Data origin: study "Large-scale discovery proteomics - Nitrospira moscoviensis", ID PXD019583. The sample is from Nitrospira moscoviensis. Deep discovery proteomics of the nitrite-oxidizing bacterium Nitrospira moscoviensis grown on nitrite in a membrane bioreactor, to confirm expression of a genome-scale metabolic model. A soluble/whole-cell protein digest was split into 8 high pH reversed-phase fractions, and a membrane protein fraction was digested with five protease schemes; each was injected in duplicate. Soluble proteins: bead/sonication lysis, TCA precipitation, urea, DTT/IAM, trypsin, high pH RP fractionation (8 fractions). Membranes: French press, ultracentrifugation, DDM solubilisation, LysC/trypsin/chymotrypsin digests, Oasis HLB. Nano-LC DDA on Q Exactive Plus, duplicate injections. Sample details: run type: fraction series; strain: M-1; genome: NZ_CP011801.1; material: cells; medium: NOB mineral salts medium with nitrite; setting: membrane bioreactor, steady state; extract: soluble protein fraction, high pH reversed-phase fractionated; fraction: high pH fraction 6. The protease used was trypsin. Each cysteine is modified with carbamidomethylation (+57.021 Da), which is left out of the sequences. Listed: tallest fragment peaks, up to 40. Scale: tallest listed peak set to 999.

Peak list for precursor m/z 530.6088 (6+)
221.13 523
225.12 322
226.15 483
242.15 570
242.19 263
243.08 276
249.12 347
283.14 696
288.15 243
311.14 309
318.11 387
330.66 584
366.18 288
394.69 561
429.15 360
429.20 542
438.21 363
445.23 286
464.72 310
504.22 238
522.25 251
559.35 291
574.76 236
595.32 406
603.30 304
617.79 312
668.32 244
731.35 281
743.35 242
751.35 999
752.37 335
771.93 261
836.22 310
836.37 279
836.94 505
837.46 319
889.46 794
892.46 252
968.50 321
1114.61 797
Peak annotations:
  1114.61 y10
  889.46 y8
  221.13 a2
  836.94 y15++
  318.11 internal MAD
  249.12 b2
  603.30 y5-NH3
  445.23 y8++
  836.37 b7
  892.46 y16-NH3++
  574.76 b10-H2O++
Rank 1: FTDKQSETQTVLQMADLKPKPATEESKK
Probability: 60%
Also possible: other (40%)
Measured neutral mass: 3177.609 Da